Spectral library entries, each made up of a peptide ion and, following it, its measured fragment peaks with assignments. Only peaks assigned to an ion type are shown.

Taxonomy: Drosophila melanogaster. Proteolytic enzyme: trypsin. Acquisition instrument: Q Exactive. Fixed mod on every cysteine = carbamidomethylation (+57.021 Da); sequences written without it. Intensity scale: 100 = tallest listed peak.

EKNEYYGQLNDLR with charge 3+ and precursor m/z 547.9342
136.076 100 imm(Y)
175.119 15 y(1)
186.087 10 int GQ
228.133 5 int LN
240.134 7 b(2)-H2O
244.093 6 int NE
288.203 71 y(2)
370.705 4 y(6)-H2O++
407.155 9 int NEY
483.221 8 b(4)-H2O
500.245 7 y(4)-NH3
517.273 47 y(4)
630.357 50 y(5)
646.281 13 b(5)-H2O
664.293 9 b(5)
741.393 8 y(6)-NH3
758.418 12 y(6)
798.412 19 y(7)-NH3
815.438 31 y(7)
978.498 5 y(8)
1012.438 5 b(8)
Estimated confidence: 0.99

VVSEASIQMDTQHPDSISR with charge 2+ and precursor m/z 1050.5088
171.149 7 a(2)
175.119 6 y(1)
199.144 7 b(2)
217.082 7 int SE
262.151 15 y(2)
286.177 6 b(3)
288.119 8 int SEA
387.186 16 int VSEA
397.205 4 b(4)-H2O
462.266 33 y(4)
486.256 5 b(5)
555.276 9 b(6)-H2O
573.290 5 b(6)
668.362 9 b(7)-H2O
674.346 100 y(6)
794.384 5 y(7)-NH3
796.420 5 b(8)-H2O
811.404 42 y(7)
939.463 9 y(8)
1040.514 42 y(9)
1041.995 22 prec-NH3++
1155.546 23 y(10)
1286.575 41 y(11)
1397.627 16 y(12)-NH3
1398.634 18 y(12)-NH3 isotope
1414.636 52 y(12)
1426.675 13 b(13)
1527.716 20 y(13)
1614.752 28 y(14)
1685.798 8 y(15)
1901.859 8 y(17)
Estimated confidence: 0.99

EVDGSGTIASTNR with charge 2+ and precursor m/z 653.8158
102.055 8 a(1)
175.119 16 y(1)
187.144 21 int TI-CO
201.123 95 a(2)
211.107 38 b(2)-H2O
215.139 8 int TI
229.119 16 b(2)
326.135 19 b(3)-H2O
383.155 6 b(4)-H2O
390.210 5 y(3)
470.189 7 b(5)-H2O
477.243 42 y(4)
548.277 90 y(5)
628.258 7 b(7)-H2O
661.363 55 y(6)
801.421 6 y(8)-H2O
819.433 83 y(8)
906.460 23 y(9)
945.468 6 y(10)-H2O
963.485 55 y(10)
1078.513 100 y(11)
Estimated confidence: 0.99